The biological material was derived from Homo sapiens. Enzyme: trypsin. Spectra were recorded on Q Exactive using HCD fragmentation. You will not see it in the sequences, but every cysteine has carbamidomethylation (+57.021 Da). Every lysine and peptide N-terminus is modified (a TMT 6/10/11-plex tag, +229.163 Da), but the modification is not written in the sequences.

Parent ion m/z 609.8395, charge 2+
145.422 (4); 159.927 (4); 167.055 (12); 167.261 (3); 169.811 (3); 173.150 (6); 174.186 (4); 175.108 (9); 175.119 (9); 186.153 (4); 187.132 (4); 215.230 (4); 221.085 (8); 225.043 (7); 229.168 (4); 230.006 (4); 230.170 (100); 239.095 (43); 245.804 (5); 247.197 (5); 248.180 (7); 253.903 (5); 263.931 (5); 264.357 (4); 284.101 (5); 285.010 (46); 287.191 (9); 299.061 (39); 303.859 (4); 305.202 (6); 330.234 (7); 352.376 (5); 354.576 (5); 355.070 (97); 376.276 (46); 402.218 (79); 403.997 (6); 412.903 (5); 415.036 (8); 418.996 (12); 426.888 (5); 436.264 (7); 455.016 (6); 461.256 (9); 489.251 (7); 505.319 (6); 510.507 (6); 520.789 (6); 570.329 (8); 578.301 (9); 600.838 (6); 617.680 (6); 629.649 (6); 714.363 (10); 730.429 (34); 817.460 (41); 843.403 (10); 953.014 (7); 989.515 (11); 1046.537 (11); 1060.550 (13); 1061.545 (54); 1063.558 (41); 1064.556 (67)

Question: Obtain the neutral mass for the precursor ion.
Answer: M = (m/z − 1.00728) × 2 = 1217.664 Da.

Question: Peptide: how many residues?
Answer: Its length is 7 residues.

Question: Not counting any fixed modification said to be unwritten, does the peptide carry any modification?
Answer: No modifications to list.

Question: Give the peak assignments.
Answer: y1 +K = 376.276 | y2 +E = 505.319 | y4 +PQ = 730.429 | y5 +S = 817.460 | b1 +G = 287.191 | b2 +D = 402.218 | b3 +S = 489.251 | b5 +PQ = 714.363 | b6 +E = 843.403 | a3 = 461.256 | p-H2O²⁺ = 600.838 | intact tag = 230.170

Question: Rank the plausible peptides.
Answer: GDSPQEK 95%